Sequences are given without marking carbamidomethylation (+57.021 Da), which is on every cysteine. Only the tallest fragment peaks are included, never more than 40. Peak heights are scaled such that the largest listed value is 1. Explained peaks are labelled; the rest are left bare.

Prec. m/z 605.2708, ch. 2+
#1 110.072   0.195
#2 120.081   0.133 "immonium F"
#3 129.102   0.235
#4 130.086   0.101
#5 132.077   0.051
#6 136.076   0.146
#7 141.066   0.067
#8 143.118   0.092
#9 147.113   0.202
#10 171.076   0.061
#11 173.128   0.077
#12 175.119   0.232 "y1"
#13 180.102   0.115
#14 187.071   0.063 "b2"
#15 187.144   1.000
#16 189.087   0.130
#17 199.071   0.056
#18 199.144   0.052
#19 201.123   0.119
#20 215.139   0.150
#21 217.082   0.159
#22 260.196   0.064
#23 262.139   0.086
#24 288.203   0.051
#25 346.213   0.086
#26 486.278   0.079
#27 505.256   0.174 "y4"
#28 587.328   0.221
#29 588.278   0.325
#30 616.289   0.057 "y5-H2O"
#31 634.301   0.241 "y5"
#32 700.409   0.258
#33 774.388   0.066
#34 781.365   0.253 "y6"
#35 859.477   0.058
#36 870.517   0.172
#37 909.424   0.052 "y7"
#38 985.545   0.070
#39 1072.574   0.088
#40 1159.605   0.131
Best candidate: ADNQFEAQMR [0.99]
PTMs: none; Molecular formula: C49H76N16O18S; Monoisotopic mass: 1208.5244 Da; Precursor error: +2.2 ppm; Intensity explained: 20%; Protein match: Conserved oligomeric Golgi complex subunit 8 (LOC118268922, A0A2H1X0R0); Species: Spodoptera frugiperda; Order taken from the database: A1-D2, A7-M9

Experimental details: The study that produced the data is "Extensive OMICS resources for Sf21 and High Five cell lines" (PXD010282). The study's record names Spodoptera frugiperda and Trichoplusia ni. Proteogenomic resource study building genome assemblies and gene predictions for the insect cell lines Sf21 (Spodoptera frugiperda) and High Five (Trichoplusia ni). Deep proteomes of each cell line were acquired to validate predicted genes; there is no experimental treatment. The sample: strain: Sf21; material: cells; extract: tryptic peptides, high pH reversed-phase prefractionated; method: MaxQuant Andromeda peak list, HCD FTMS. Digestion was done with trypsin. These are deconvoluted peaks, so an ion of higher charge, the precursor included, can appear at its 1+ m/z.